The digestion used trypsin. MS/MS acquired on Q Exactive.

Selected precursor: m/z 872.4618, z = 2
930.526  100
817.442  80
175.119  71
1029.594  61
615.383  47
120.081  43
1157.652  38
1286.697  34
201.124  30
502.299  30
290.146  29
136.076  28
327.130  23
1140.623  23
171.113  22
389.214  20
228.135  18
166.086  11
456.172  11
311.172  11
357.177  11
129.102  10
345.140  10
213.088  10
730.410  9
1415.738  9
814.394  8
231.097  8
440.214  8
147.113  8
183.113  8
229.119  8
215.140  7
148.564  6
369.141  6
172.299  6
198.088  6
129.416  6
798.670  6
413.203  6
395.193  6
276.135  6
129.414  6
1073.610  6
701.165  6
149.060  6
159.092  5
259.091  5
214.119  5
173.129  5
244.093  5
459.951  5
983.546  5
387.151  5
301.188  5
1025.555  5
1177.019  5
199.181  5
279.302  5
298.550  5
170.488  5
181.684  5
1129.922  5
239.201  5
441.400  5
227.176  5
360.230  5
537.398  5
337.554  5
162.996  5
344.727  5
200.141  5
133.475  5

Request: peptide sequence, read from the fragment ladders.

The neutral mass of the precursor (m/z 872.4618, 2+) is 1742.909 Da.

The y series is read from the C-terminus and starts from water plus a proton (19.018):
y1 175.119: +156.101 = R
y2 290.146: +115.027 = D
y3 389.214: +99.068 = V
y4 502.299: +113.085 = L/I
y5 615.383: +113.084 = L/I
y6 730.410: +115.027 = D
y7 817.442: +87.032 = S
y8 930.526: +113.084 = L/I
y9 1029.594: +99.068 = V
y10 1157.652: +128.058 = Q
y11 1286.697: +129.045 = E
y12 1415.738: +129.041 = E
Last y ion to MH+: 328.18 = a stretch that the mass alone does not identify

For the b series, read from the N-terminus and start from a proton (1.007):
b2 171.113: +170.106 = a gap that may be A + V, or G + L/I (this step gives no order)
b3 228.135: +57.022 = G
b 814.394: +586.259 = a stretch that the mass alone does not identify

From b 228.135, y 1415.738 and the neutral mass: 101.05 = T

So far the sequence reads {170.106}GTEEQVLSDLLVDR, with masses in place of the unread parts. Read L as L or I.

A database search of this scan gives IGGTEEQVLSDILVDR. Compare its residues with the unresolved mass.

IG accounts for the 170.106 gap (calc. 170.106).
The peptide's calculated mass is 1742.905 Da.

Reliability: 99%
Labelled peaks:
171.113: b(2)
173.129: int LS-CO
175.119: y(1)
183.113: int LS-H2O
199.181: int IL-CO
200.141: a(3)
201.124: int LS
213.088: int TE-H2O
227.176: int IL
228.135: b(3)
229.119: int DI
231.097: int TE
259.091: int EE
290.146: y(2)
311.172: b(4)-H2O
345.140: int GGTE
357.177: int EQV
369.141: int EEQ-H2O
387.151: int EEQ
389.214: y(3)
440.214: b(5)-H2O
502.299: y(4)
615.383: y(5)
730.410: y(6)
814.394: b(8)
817.442: y(7)
930.526: y(8)
1029.594: y(9)
1140.623: y(10)-NH3
1157.652: y(10)
1286.697: y(11)
1415.738: y(12)